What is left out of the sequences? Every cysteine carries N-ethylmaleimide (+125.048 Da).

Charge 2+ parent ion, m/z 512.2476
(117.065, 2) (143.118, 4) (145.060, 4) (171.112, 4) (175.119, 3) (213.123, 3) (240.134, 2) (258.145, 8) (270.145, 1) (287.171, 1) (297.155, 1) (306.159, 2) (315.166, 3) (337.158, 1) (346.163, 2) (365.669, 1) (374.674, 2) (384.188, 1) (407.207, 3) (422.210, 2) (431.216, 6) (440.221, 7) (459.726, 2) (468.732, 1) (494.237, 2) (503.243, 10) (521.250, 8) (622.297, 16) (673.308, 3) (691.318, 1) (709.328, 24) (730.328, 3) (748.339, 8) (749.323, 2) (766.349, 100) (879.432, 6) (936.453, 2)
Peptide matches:
1. SGLGSTNTMR (prob. 99%)
Elemental formula: C39H70N14O16S | Mass error: -0.8 ppm | Bond coverage: 9 of 9 | Stretches of unproven order: none
Fragment ions:
175.119: y1+
306.159: y2+
407.207: y3+
521.250: y4+
622.297: y5+
709.328: y6+
766.349: y7+
879.432: y8+
440.221: y8++
936.453: y9+
468.732: y9++
145.060: b2+
258.145: b3+
315.166: b4+
503.243: b6+
691.318: y6-H2O+
346.163: y6-H2O++
748.339: y7-H2O+
749.323: y7-NH3+
374.674: y7-H2O++
431.216: y8-H2O++
459.726: y9-H2O++
240.134: b3-H2O+
297.155: b4-H2O+
384.188: b5-H2O+
117.065: a2+
287.171: a4+
143.118: int GL-CO
171.112: int GL

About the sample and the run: Species listed for the study: Yarrowia lipolytica and Rhodotorula toruloides. Conditions of this sample: strain: IFO0880; material: cells; method: label-free data-dependent acquisition, Orbitrap Fusion Lumos. Protease used: trypsin. Method used for fragmentation: HCD.